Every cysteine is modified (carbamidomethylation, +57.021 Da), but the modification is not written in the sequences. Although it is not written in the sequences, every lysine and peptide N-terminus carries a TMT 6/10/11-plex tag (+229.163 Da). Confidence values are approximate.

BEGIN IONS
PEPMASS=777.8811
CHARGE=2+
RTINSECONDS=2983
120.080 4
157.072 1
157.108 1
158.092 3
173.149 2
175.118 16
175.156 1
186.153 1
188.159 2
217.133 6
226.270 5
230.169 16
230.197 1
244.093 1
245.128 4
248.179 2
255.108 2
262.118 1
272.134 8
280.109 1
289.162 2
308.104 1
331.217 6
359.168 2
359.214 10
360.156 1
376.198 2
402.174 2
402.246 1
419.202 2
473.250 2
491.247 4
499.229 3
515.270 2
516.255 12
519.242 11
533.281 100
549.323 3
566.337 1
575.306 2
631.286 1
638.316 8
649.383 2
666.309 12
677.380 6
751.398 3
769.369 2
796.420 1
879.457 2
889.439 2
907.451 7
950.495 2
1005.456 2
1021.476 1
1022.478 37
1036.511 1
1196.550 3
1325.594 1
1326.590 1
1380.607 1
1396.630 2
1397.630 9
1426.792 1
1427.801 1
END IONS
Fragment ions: [(175.118, "y1"), (289.162, "y2"), (533.281, "y4"), (1036.511, "y8"), (1196.550, "y9"), (359.214, "b1"), (519.242, "b2"), (666.309, "b3"), (907.451, "b5"), (1022.478, "b6"), (157.108, "y1-18"), (158.092, "y1-17"), (272.134, "y2-17"), (419.202, "y3-17"), (515.270, "y4-18"), (516.255, "y4-17"), (631.286, "y5-17"), (1005.456, "b6-17"), (331.217, "a1"), (491.247, "a2"), (638.316, "a3"), (879.457, "a5"), (769.369, "precursor-17^2+"), (217.133, "internal PF-28"), (244.093, "internal QD"), (245.128, "internal PF"), (262.118, "internal FN"), (280.109, "internal CF-28"), (308.104, "internal CF"), (359.168, "internal PFN"), (360.156, "internal DPF"), (120.080, "imm(F)"), (230.169, "whole tag")]
Candidate: ECFLQDPFNR (prob. 0.99)
Modified residues: only the fixed ones; Molecular formula: C66[13C]4H104N17[15N]O20S; Mass error: -1.5 ppm; Share of listed intensity explained: 81%; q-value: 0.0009; Source protein: Mitochondrial intermediate peptidase (MIPEP, Q99797); Protein positions: 648-657

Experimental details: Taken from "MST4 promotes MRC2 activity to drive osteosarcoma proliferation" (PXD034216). Sample from Homo sapiens. Digestion: trypsin. Acquired on Orbitrap Fusion with HCD.